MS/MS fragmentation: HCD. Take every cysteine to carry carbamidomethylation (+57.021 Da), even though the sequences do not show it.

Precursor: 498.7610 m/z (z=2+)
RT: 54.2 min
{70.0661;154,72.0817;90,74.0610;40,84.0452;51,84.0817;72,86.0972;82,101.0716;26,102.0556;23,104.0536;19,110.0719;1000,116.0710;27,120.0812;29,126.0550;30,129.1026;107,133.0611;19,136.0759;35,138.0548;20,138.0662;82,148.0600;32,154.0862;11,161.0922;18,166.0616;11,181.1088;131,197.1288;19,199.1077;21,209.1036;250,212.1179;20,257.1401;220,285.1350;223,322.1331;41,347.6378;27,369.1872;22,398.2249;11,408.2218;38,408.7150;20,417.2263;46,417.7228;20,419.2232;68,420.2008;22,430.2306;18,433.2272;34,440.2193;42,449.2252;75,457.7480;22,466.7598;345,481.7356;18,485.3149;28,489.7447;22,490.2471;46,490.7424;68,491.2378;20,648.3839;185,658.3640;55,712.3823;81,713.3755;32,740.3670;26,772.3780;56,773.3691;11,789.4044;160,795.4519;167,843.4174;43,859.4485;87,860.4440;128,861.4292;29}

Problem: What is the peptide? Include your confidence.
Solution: HFYM[+15.9949]RKV (90%)

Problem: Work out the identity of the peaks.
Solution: y5 712.3823, y6 859.4485, y6^2 430.2306, b2 285.1350, b6^2 440.2193, y5-CH4SO 648.3839, y6-CH4SO 795.4519, a2 257.1401, a3 420.2008, precursor-CH4SO^2 466.7598, precursor-NH3^2 490.2471, immonium V 72.0817, immonium K-NH3 84.0817, immonium M 104.0536, immonium H 110.0719, immonium F 120.0812, immonium Y 136.0759

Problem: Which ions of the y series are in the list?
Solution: y5 and y6.